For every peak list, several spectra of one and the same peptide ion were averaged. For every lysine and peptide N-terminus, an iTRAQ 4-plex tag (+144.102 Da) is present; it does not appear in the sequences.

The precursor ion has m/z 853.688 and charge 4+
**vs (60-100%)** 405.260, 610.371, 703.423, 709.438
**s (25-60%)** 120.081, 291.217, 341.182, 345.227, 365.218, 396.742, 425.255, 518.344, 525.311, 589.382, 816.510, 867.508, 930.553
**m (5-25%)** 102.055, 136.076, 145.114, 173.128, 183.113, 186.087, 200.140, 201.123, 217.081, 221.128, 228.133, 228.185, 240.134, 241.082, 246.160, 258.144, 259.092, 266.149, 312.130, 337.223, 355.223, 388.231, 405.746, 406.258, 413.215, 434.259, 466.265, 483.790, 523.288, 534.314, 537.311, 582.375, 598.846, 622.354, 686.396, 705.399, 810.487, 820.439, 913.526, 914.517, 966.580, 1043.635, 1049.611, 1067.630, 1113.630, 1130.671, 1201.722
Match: TVPPAVTGVTFLS(ph)GGQSEEEASINLNAINK
Probability correct: 0.45
Other possibilities: TVPPAVTGVTFLSGGQS(ph)EEEASINLNAINK, probability 0.40; TVPPAVTGVT(ph)FLSGGQSEEEASINLNAINK, probability 0.10
Ions assigned for the first candidate: immonium E = 102.055 | immonium F = 120.081 | intact tag = 145.114 | VT-CO internal = 173.128 | VT-H2O internal = 183.113 | GQ internal = 186.087 | IN-CO internal = 200.140 | VT internal = 201.123 | SE internal = 217.081 | IN internal = 228.133 | VTG-H2O internal = 240.134 | EE-H2O internal = 241.082 | b(1) = 246.160 | VTG internal = 258.144 | EE internal = 259.092 | PPA internal = 266.149 | y(1) = 291.217 | b(2) = 345.227 | VPPA internal = 365.218 | y(2)-NH3 = 388.231 | y(2) = 405.260 | y(2) M+1 = 406.258 | NLNA internal = 413.215 | PPAVT internal = 466.265 | y(3) = 518.344 | PPAVTG internal = 523.288 | PAVTGV internal = 525.311 | a(5) = 582.375 | y(4) = 589.382 | b(5) = 610.371 | y(5)-NH3 = 686.396 | y(5) = 703.423 | b(6) = 709.438 | b(7) = 810.487 | y(6) = 816.510 | b(8) = 867.508 | y(7)-NH3 = 913.526 | y(7)-NH3 M+1 = 914.517 | y(7) = 930.553 | b(9) = 966.580 | y(8) = 1043.635 | b(10)-H2O = 1049.611 | b(10) = 1067.630 | y(9) = 1130.671

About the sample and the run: The sample material stems from Mus musculus. Method used for fragmentation: HCD.